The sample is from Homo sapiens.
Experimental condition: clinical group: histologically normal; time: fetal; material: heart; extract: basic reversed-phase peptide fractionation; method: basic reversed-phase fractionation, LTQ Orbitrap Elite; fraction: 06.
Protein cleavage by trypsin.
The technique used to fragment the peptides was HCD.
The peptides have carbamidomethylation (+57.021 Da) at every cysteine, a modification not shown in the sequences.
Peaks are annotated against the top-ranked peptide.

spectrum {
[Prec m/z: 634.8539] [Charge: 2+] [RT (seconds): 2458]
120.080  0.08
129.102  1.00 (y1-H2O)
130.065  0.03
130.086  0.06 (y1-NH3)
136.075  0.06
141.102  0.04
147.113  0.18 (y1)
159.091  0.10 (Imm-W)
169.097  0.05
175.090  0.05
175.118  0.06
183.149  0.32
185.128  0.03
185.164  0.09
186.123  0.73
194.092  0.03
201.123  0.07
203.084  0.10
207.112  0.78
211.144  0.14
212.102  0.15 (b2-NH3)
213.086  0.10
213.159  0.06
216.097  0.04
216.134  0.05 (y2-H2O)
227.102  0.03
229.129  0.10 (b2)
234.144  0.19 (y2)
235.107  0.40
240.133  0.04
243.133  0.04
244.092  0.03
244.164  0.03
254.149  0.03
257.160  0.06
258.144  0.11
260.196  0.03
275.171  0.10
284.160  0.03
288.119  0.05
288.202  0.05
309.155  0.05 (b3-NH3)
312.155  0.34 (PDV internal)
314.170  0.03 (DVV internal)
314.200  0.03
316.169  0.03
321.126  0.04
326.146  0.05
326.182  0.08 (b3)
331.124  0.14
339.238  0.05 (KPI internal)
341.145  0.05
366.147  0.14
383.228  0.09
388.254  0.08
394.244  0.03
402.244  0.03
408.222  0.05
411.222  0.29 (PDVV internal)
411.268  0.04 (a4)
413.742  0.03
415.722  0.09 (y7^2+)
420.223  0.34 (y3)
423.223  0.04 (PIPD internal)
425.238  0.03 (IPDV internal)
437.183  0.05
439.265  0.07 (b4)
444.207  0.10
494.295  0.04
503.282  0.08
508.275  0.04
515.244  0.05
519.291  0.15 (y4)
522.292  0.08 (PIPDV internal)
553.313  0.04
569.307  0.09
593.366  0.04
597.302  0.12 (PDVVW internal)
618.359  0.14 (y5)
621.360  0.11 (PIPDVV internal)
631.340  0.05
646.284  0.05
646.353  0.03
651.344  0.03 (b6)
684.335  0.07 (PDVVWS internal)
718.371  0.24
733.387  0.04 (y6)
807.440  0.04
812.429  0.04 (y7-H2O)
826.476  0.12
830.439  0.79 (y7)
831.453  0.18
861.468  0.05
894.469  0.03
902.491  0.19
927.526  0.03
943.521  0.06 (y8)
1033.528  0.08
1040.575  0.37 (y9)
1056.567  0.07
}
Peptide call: [Carbamyl]-GKPIPDVVWSK
Assignment confidence: secure, 99%
Other candidates: n/a
Elemental formula: C59H93N15O16
Precursor mass error: +0.6 ppm
Intensity explained: 45%
Species: Homo sapiens
Observed mass: 1267.693 Da